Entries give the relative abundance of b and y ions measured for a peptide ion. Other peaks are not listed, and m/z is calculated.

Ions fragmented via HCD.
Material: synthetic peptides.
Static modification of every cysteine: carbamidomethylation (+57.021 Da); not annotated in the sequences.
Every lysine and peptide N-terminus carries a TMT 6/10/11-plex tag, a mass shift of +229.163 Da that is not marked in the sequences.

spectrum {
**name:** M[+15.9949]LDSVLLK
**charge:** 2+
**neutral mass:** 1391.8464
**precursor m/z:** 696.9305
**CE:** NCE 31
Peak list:
376.276 / 56 "y_1"; 377.206 / 29 "b_1"; 489.360 / 27 "y_2"
490.290 / 12 "b_2"; 602.444 / 36 "y_3"; 605.317 / 50 "b_3"
692.349 / 13 "b_4"; 701.512 / 18 "y_4"; 788.544 / 100 "y_5"
791.417 / 18 "b_5"; 903.571 / 27 "y_6"; 904.501 / 20 "b_6"
1016.655 / 33 "y_7"; 1017.585 / 18 "b_7"
}

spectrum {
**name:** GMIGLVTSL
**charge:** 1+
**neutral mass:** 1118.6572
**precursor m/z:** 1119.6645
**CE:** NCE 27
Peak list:
287.192 / 3 "b_1"; 418.232 / 19 "b_2"; 531.316 / 40 "b_3"
588.338 / 20 "b_4"; 701.422 / 64 "b_5"; 702.440 / 2 "y_7"
800.490 / 100 "b_6"; 833.480 / 1 "y_8"; 901.538 / 46 "b_7"
988.570 / 24 "b_8"
}

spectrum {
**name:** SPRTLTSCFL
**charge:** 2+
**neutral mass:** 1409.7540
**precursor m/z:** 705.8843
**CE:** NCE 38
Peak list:
132.102 / 15 "y_1"; 279.170 / 59 "y_2"; 317.202 / 53 "b_1"
392.748 / 8 "b_5^2"; 439.201 / 11 "y_3"; 443.271 / 12 "b_6^2"
486.787 / 22 "b_7^2"; 566.803 / 100 "b_8^2"; 570.356 / 6 "b_3"
640.337 / 44 "b_9^2"; 671.404 / 2 "b_4"; 784.488 / 3 "b_5"
885.536 / 4 "b_6"; 972.568 / 9 "b_7"; 997.514 / 2 "y_8"
1094.566 / 30 "y_9"; 1132.598 / 11 "b_8"; 1279.667 / 2 "b_9"
}

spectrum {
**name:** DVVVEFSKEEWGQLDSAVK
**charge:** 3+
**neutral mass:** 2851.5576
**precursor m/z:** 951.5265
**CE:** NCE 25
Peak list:
345.197 / 26 "b_1"; 376.276 / 57 "y_1"; 444.266 / 18 "b_2"
475.344 / 18 "y_2"; 543.334 / 31 "b_3"; 546.381 / 15 "y_3"
633.413 / 100 "y_4"; 642.402 / 17 "b_4"; 681.905 / 17 "b_8^2"
746.427 / 29 "b_9^2"; 748.440 / 29 "y_5"; 771.445 / 24 "b_5"
810.948 / 57 "b_10^2"; 861.524 / 21 "y_6"; 903.988 / 54 "b_11^2"
918.513 / 11 "b_6"; 924.517 / 10 "y_12^2"; 932.498 / 19 "b_12^2"
968.033 / 12 "y_13^2"; 989.583 / 8 "y_7"; 996.528 / 33 "b_13^2"
1041.567 / 19 "y_14^2"; 1046.604 / 29 "y_8"; 1053.070 / 29 "b_14^2"
1106.089 / 24 "y_15^2"; 1110.583 / 85 "b_15^2"; 1154.099 / 12 "b_16^2"
1155.623 / 29 "y_16^2"; 1189.618 / 28 "b_17^2"; 1205.157 / 29 "y_17^2"
1232.684 / 21 "y_9"; 1239.152 / 33 "b_18^2"; 1254.691 / 18 "y_18^2"
1361.726 / 12 "y_10"
}

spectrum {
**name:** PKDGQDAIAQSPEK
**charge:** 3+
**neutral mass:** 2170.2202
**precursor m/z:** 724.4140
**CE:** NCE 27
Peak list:
301.689 / 23 "y_3^2"; 345.205 / 8 "y_4^2"; 376.276 / 23 "y_1"
400.258 / 62 "b_3^2"; 550.311 / 69 "b_6^2"; 585.830 / 46 "b_7^2"
602.371 / 100 "y_3"; 642.372 / 85 "b_8^2"; 677.890 / 62 "b_9^2"
689.403 / 62 "y_4"; 741.919 / 69 "b_10^2"; 785.435 / 62 "b_11^2"
817.462 / 31 "y_5"; 888.499 / 38 "y_6"; 1072.620 / 15 "y_8"
}

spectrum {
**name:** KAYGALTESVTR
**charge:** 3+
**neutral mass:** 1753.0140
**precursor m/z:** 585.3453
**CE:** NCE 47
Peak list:
175.119 / 92 "y_1"; 276.167 / 17 "y_2"; 294.218 / 31 "b_1^2"
329.736 / 27 "b_2^2"; 375.235 / 9 "y_3"; 411.268 / 32 "b_3^2"
439.779 / 76 "b_4^2"; 462.267 / 41 "y_4"; 475.297 / 100 "b_5^2"
531.839 / 41 "b_6^2"; 582.363 / 17 "b_7^2"; 587.428 / 15 "b_1"
591.310 / 11 "y_5"; 646.884 / 8 "b_8^2"; 658.465 / 5 "b_2"
690.400 / 2 "b_9^2"; 692.357 / 12 "y_6"; 805.441 / 6 "y_7"
821.529 / 4 "b_3"; 878.550 / 13 "b_4"; 933.500 / 11 "y_9"
949.587 / 11 "b_5"; 1062.671 / 2 "b_6"; 1096.563 / 5 "y_10"
1167.600 / 7 "y_11"
}